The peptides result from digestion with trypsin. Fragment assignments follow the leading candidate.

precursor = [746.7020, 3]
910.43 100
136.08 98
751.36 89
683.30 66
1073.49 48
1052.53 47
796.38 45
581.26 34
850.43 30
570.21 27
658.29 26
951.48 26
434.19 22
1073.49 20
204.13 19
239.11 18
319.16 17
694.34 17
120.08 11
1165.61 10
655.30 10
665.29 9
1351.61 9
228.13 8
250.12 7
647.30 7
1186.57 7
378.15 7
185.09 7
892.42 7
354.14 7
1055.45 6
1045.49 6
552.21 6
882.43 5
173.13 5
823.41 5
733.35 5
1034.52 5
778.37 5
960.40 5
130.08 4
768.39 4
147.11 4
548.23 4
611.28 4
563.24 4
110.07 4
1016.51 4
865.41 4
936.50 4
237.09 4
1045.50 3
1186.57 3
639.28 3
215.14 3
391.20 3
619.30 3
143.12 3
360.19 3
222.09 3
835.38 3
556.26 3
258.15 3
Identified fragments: 110.07 imm H, 120.08 imm F, 136.08 imm Y, 147.11 y_1, 204.13 y_2, 215.14 internal LT, 228.13 internal LN, 239.11 b_2, 258.15 internal TVG, 319.16 y_3, 354.14 b_3, 391.20 internal LNY, 434.19 y_4, 552.21 b_5-H2O, 563.24 y_5-H2O, 570.21 b_5, 581.26 y_5, 655.30 a_6, 665.29 b_6-H2O, 683.30 b_6, 694.34 y_6, 733.35 y_7-H2O, 751.36 y_7, 768.39 a_7, 778.37 b_7-H2O, 796.38 b_7, 850.43 y_8, 882.43 a_8, 892.42 b_8-H2O, 910.43 b_8, 951.48 y_9, 1034.52 y_10-H2O, 1045.50 a_9, 1052.53 y_10, 1073.49 b_9, 1165.61 y_11, 1186.57 b_10
Suggested sequence: THDTDILNYLTTVGLFDDGK (confidence 0.99)
Formula: C99H152N24O35
Monoisotopic mass: 2237.0852 Da
Matched intensity: 83%
Bonds covered: 17 of 19